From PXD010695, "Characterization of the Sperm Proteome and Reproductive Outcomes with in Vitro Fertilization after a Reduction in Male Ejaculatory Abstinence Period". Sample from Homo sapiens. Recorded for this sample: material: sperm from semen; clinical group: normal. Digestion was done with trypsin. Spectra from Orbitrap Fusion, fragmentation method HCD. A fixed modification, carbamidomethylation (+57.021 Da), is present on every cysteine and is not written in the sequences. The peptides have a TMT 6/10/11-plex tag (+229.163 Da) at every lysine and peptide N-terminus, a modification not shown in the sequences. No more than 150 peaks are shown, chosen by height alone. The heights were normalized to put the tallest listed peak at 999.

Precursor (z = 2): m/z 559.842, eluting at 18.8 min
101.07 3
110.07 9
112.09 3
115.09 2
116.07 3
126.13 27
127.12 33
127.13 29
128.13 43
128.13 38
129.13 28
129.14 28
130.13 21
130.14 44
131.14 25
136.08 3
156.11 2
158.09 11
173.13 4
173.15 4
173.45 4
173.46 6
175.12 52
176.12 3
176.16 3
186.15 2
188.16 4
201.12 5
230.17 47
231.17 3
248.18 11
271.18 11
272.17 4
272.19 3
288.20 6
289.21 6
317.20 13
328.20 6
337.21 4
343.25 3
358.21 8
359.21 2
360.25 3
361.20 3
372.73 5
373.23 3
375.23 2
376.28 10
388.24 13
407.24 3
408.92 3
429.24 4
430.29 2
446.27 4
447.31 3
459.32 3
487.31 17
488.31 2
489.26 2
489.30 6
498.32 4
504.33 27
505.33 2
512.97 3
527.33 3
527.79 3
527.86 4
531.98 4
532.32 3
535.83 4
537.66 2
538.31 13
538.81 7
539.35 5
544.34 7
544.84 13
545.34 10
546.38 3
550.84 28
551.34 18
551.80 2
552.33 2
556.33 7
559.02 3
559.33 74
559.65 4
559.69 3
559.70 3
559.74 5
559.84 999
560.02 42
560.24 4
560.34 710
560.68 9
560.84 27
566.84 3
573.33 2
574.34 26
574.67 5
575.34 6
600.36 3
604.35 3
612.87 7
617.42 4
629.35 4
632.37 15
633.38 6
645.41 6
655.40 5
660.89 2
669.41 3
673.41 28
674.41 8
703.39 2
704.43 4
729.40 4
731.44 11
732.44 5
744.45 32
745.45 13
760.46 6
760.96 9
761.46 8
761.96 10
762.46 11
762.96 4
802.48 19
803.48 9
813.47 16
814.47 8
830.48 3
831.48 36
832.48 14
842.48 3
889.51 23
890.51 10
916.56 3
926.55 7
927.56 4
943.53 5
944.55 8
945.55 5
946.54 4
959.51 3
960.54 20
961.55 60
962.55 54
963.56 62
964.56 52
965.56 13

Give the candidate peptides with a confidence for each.
  SAVSVASLR - high

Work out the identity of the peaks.
175.12 y1; 288.20 y2; 375.23 y3; 446.27 y4; 632.37 y6; 731.44 y7; 802.48 y8; 317.20 b1; 388.24 b2; 487.31 b3; 574.34 b4; 673.41 b5; 744.45 b6; 831.48 b7; 158.09 y1-NH3; 271.18 y2-NH3; 358.21 y3-NH3; 429.24 y4-NH3; 527.33 y5-H2O; 556.33 b4-H2O; 655.40 b5-H2O; 813.47 b7-H2O; 926.55 b8-H2O; 360.25 a2; 459.32 a3; 645.41 a5; 803.48 a7; 550.84 p-H2O(2+); 559.84 p(2+); 173.13 internal-SL-CO; 201.12 internal-SL; 112.09 Imm-R-NH3; 230.17 cleaved tag; 126.13 tag reporter; 127.12 tag reporter; 127.13 tag reporter; 128.13 tag reporter; 128.13 tag reporter; 129.13 tag reporter; 129.14 tag reporter; 130.13 tag reporter; 130.14 tag reporter; 131.14 tag reporter; 176.12 y1 13C; 231.17 cleaved tag 13C; 359.21 y3-NH3 13C; 488.31 b3 13C; 551.34 p-H2O(2+) 13C; 560.34 p(2+) 13C; 560.84 p(2+) 13C2; 575.34 b4 13C; 633.38 y6 13C; 674.41 b5 13C; 732.44 y7 13C; 745.45 b6 13C; 814.47 b7-H2O 13C; 832.48 b7 13C; 927.56 b8-H2O 13C
Likely co-fragmented peptide: IQEELTR (2+, m/z 559.32): 600.36 b3; 729.40 b4; 842.48 b5; 943.53 b6